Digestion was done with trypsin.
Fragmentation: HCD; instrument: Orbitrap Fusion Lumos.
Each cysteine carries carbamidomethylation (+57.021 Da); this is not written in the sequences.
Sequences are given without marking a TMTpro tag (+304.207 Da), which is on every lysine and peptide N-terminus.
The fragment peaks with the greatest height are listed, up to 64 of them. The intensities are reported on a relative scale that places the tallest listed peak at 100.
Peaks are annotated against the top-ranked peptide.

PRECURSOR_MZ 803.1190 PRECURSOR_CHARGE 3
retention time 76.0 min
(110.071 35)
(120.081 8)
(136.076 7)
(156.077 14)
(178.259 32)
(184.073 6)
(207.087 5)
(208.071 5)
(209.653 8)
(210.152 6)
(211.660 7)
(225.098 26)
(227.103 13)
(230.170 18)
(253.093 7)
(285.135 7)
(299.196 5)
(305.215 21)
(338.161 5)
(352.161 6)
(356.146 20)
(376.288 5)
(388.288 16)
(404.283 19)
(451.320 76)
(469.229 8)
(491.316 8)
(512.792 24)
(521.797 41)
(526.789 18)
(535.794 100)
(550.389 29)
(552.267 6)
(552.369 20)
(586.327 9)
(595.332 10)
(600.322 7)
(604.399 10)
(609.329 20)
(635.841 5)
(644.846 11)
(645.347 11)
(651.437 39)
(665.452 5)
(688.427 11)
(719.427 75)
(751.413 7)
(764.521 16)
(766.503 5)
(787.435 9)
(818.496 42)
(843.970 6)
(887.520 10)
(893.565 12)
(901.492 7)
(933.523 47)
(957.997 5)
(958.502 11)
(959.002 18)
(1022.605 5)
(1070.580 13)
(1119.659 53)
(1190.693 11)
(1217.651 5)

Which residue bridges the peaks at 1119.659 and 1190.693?
The interval measures 71.034 and matches alanine (A), residue mass 71.037.

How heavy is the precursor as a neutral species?
2406.335 Da, i.e. (m/z − 1.00728) × 3.

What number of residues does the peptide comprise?
The peptide is 16 residues long.

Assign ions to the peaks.
451.320 is y1, 550.389 is y2, 651.437 is y3, 764.521 is y4, 893.565 is y5, 1022.605 is y6, 1119.659 is y7, 1190.693 is y8, 404.283 is b1, 491.316 is b2, 604.399 is b3, 719.427 is b4, 818.496 is b5, 933.523 is b6, 1070.580 is b7, 535.794 is b7 2+, 1217.651 is b8, 609.329 is b8 2+, 644.846 is b9 2+, 526.789 is b7-H2O 2+, 600.322 is b8-H2O 2+, 635.841 is b9-H2O 2+, 376.288 is a1, 225.098 is internal N(deam)H-CO, 227.103 is internal PE, 253.093 is internal N(deam)H, 285.135 is internal HF, 352.161 is internal VN(deam)H, 356.146 is internal PEE, 469.229 is internal PEEL, 110.071 is immonium H, 120.081 is immonium F, 305.215 is intact tag, 645.347 is b9 2+ M+1

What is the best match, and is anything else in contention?
VSLDVN(deam)HFAPEELTVK (confidence 0.99)